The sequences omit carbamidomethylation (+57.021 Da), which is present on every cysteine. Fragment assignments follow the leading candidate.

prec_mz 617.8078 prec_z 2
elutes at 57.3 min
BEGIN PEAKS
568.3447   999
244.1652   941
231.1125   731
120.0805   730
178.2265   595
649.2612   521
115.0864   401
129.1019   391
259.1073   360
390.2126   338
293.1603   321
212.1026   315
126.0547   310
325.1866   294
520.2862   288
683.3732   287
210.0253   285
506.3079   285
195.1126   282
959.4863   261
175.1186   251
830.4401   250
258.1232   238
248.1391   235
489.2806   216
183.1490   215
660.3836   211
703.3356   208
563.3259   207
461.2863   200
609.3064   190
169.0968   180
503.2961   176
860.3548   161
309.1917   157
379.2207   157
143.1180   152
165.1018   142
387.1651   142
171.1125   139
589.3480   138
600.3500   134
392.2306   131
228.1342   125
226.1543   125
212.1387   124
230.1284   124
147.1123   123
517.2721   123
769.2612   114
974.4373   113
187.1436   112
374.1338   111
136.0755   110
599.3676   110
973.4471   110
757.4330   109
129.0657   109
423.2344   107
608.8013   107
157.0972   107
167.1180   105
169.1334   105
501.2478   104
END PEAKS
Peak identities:
- y1 +K, 147.1123
- y2 +P, 244.1652
- y5 +PNL, 568.3447
- y6 +D, 683.3732
- y7 +F, 830.4401
- y8 +E, 959.4863
- y1-H2O, 129.1019
- y2-H2O, 226.1543
- b2-H2O, 258.1232
- b2-NH3, 259.1073
- b3-H2O, 387.1651
- b5-H2O, 649.2612
- b7-H2O, 860.3548
- b8-H2O, 973.4471
- a2, 248.1391
- prec-H2O^2+, 608.8013
- int PNL, 325.1866
- imm. F, 120.0805
Ranked matches:
#1 QFEFDPNLPK, 0.99
Modified residues: none
Molecular formula: C58H83N13O17
Explained intensity: 40%
Precursor neutral mass: 1233.601 Da
Order taken from the database: Q1-F2, P6-L8

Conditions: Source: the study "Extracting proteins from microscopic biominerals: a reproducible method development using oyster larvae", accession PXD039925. Biological source: Magallana hongkongensis. Conditions of this sample: material: larval shell; time: larva. Peptides were produced with trypsin as the protease. The peptide ions were fragmented by HCD; the mass spectrometer was Orbitrap Fusion Lumos.